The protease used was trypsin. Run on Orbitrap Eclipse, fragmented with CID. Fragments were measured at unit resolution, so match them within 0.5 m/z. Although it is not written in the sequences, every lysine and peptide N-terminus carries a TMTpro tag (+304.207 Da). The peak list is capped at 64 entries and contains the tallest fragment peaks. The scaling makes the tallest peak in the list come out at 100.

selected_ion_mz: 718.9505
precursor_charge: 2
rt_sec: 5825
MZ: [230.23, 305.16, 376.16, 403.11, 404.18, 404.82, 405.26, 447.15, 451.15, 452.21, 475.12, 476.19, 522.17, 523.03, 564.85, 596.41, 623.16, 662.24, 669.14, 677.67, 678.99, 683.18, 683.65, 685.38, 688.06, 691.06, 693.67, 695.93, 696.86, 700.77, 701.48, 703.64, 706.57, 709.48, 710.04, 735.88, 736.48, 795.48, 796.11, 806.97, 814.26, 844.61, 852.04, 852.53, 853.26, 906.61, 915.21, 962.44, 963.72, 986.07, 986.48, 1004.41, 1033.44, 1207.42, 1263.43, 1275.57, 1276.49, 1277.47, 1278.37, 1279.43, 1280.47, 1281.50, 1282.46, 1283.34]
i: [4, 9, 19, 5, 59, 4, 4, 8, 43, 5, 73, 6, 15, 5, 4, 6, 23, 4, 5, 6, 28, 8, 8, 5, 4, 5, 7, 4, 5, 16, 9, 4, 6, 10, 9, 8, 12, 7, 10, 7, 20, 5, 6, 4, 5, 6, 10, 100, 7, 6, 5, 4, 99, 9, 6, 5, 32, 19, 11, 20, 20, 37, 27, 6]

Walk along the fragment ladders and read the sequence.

In neutral form, the 2+ precursor at m/z 718.9505 has a mass of 1435.886 Da.

Reading the y ions from the C-terminus, with water plus a proton (19.018) as the start:
y1 451.15: +432.13 = K(+304.21)
y2 522.17: +71.02 = A
y3 623.16: +100.99 = T
y4 736.48: +113.32 = L/I
y6 962.44: +225.96 = a gap (could be E + P, or L/I + L/I, in either order)
y7 1033.44: +71.00 = A
Intact peptide (MH+) less the final y ion: 403.45 = V with the terminal +304.21

b-ion ladder, read starting at the N-terminus, from a single proton (1.007):
b1 404.18: +403.17 = V with the terminal +304.21
b2 475.12: +70.94 = A
b4 701.48: +226.36 = a gap (could be E + P, or L/I + L/I, in either order)
b5 814.26: +112.78 = L/I
b6 915.21: +100.95 = T
b7 986.48: +71.27 = A
Last b ion to whole peptide (MH+, less water): 432.40 = K(+304.21)

Together the steps give VA<226.36>LTAK, with each open stretch written as its mass. Mass does not tell L from I, so L stands for either.

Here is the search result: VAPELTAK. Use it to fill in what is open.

- PE: calculated 226.095, observed 226.36
Total: 1435.890 Da calculated, 1435.886 Da from the precursor.

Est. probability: 99%
Assignments:
ion	m/z
a1	376.16
b1	404.18
a2	447.15
y1	451.15
y1 isotope	452.21
b2	475.12
b2 isotope	476.19
y2	522.17
y2 isotope	523.03
y3	623.16
b4-H2O	683.18
b4	701.48
precursor-H2O++	710.04
y4	736.48
b5	814.26
b6	915.21
y6	962.44
b7	986.48
y7	1033.44